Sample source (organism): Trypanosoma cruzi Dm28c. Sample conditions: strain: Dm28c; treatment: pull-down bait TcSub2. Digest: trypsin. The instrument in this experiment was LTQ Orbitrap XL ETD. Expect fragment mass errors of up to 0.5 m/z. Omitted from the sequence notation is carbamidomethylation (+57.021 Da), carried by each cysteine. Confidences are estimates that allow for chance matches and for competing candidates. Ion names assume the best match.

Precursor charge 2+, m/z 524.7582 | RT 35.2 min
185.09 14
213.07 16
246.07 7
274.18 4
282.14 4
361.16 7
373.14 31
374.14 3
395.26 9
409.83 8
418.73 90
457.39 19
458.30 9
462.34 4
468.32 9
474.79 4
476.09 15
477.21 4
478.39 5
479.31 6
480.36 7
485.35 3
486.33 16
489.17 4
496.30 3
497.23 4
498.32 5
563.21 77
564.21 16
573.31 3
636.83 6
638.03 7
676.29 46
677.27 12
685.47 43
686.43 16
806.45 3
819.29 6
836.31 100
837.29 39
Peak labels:
185.09 → a2
213.07 → b2
282.14 → y5++
361.16 → y3
373.14 → b3
374.14 → b3 M+1
409.83 → y7-H2O++
418.73 → y7++
468.32 → y8++ or b4-H2O
476.09 → y4
477.21 → y4 M+1
486.33 → b4
563.21 → y5
564.21 → y5 M+1
573.31 → b5
676.29 → y6
677.27 → y6 M+1
819.29 → y7-NH3
836.31 → y7
837.29 → y7 M+1
Leading candidate: IVCISDADR (0.99)
PTMs: only the fixed ones; Intensity explained: 76%; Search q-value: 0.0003; Protein match: Uncharacterized protein (TCDM_09798, V5BDQ3); Residues: 532-540; Species: Trypanosoma cruzi; Measured neutral mass: 1047.502 Da; Stretches of unproven order: I1-V2, A7-R9